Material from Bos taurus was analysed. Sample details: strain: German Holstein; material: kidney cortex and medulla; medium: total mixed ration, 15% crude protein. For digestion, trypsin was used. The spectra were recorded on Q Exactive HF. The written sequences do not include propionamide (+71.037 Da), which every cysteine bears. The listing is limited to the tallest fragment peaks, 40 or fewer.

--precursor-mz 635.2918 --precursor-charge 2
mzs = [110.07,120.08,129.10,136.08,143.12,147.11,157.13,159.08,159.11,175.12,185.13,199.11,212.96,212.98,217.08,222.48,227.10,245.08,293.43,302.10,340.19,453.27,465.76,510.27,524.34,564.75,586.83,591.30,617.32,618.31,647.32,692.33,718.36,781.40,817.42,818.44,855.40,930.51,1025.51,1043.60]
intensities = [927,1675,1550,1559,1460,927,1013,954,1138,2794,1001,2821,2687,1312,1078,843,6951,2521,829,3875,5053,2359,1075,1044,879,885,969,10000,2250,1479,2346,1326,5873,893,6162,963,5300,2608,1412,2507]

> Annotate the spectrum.
y4 (591.30), y6 (855.40), b3 (302.10), y1 (175.12), b2 (245.08), immonium Y (136.08), y8 (1025.51), y5 (692.33), a2 (217.08)

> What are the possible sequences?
{"DEGIYTCELR": "99%"}

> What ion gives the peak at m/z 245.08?
What appears at m/z 245.08 is b2, namely the first 2 residues (DE), charge 1+.

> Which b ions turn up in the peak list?
b2 and b3.

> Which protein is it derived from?
Thy-1 membrane glycoprotein (THY1, F6QMY2), residues 141 to 150.